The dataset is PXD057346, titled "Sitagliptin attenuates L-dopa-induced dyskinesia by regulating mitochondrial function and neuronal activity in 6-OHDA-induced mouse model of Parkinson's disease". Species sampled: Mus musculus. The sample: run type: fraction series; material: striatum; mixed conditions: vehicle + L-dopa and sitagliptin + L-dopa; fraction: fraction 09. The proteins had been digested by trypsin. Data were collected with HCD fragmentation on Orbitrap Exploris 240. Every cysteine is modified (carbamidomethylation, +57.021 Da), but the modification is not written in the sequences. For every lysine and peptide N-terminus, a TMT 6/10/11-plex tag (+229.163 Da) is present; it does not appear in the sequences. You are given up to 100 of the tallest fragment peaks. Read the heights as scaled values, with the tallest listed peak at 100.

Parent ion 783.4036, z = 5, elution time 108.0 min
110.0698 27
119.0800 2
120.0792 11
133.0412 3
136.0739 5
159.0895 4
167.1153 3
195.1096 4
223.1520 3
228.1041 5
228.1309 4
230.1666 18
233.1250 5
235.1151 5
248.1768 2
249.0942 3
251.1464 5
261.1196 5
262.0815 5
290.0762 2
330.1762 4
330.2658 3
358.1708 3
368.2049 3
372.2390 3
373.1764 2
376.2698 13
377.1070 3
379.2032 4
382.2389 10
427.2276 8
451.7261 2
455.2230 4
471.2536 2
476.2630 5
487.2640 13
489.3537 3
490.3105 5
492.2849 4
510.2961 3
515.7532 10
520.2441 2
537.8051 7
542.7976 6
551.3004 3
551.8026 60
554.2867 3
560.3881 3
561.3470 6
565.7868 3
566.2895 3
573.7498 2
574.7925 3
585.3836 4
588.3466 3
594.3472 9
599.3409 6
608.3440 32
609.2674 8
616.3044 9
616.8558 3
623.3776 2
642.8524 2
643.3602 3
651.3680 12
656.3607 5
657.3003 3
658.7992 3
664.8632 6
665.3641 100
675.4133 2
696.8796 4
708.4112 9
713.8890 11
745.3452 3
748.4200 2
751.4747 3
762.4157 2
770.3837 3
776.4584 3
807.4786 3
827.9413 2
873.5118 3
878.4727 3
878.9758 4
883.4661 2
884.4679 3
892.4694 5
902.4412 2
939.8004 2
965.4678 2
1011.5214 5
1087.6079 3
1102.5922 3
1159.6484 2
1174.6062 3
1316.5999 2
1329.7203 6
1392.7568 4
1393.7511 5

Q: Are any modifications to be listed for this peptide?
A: No, none.

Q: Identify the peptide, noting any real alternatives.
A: AADEEKINPPPYLTCESFPHAVDHILQHLL
Confidence: 0.99

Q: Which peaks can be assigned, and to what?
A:
382.2389 → y3 +HLL
510.2961 → y4 +Q
623.3776 → y5 +L
873.5118 → y7 +HI
1087.6079 → y9 +VD
1392.7568 → y12 +PHA
696.8796 → y12^2
372.2390 → b2 +AA
487.2640 → b3 +D
616.3044 → b4 +E
745.3452 → b5 +E
1102.5922 → b6 +K
551.8026 → b6^2
608.3440 → b7^2 +I
1329.7203 → b8 +N
665.3641 → b8^2
713.8890 → b9^2 +P
762.4157 → b10^2 +P
892.4694 → b12^2 +PY
492.2849 → y4-18
542.7976 → b6-18^2
599.3409 → b7-18^2
656.3607 → b8-18^2
883.4661 → b12-18^2
167.1153 → int(PP-28)
195.1096 → int(PP)
223.1520 → int(HI-28)
228.1309 → int(IN)
233.1250 → int(PY-28)
235.1151 → int(PH)
251.1464 → int(HI)
261.1196 → int(PY)
262.0815 → int(TC)
290.0762 → int(CE)
358.1708 → int(PPY)
377.1070 → int(CES)
379.2032 → int(LQH)
455.2230 → int(PPPY)
471.2536 → int(PPYL)
520.2441 → int(PHAVD)
585.3836 → int(KIN)
657.3003 → int(PHAVDH)
110.0698 → Imm-H
120.0792 → Imm-F
133.0412 → Imm-C(cam)
136.0739 → Imm-Y
230.1666 → intact tag
1393.7511 → y12 M+1

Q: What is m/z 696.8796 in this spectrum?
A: m/z 696.8796 is y12^2: the last 12 residues (PHAVDHILQHLL), charge 2+.

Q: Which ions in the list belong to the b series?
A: b2, b3, b4, b5, b6, b7, b8, b9, b10 and b12.

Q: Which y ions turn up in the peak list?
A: y3, y4, y5, y7, y9 and y12.